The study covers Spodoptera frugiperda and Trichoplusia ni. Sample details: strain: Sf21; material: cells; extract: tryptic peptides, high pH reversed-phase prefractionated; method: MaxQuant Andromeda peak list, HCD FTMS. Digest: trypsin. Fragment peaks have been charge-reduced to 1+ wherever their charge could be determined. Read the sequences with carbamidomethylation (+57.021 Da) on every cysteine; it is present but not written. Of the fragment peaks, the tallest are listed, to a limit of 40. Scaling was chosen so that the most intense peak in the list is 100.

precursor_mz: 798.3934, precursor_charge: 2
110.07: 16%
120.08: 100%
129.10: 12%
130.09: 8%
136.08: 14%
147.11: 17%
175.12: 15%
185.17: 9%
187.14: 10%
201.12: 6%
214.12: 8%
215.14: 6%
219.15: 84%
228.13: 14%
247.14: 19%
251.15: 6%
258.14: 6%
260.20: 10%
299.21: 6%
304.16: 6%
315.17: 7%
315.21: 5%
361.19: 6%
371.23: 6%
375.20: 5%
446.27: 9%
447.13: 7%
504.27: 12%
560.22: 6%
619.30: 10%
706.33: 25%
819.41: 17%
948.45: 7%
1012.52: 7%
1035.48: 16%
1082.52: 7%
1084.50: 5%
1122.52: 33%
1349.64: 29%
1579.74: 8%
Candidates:
* FVGGLSSEISDDEIK [confident]
Share of listed intensity explained: 78%; Bonds covered: 12 of 14; Neutral mass: 1594.772 Da; Specificity: one end was not made by the enzyme
Peak annotations:
110.07: 16% unknown
120.08: 100% F immonium
129.10: 12% y1-H2O
130.09: 8% y1-NH3
136.08: 14% unknown
147.11: 17% y1
175.12: 15% unknown
185.17: 9% unknown
187.14: 10% unknown
201.12: 6% int(LS)
214.12: 8% int(VGG)
215.14: 6% unknown
219.15: 84% a2
228.13: 14% int(GGL)
247.14: 19% b2
251.15: 6% unknown
258.14: 6% int(GLS)
260.20: 10% y2
299.21: 6% unknown
304.16: 6% b3
315.17: 7% int(GGLS)
315.21: 5% unknown
361.19: 6% b4
371.23: 6% y3-H2O
375.20: 5% unknown
446.27: 9% unknown
447.13: 7% int(SDDE)
504.27: 12% y4
560.22: 6% unknown
619.30: 10% y5
706.33: 25% y6
819.41: 17% y7
948.45: 7% y8
1012.52: 7% unknown
1035.48: 16% y9
1082.52: 7% unknown
1084.50: 5% unknown
1122.52: 33% y10
1349.64: 29% y13
1579.74: 8% unknown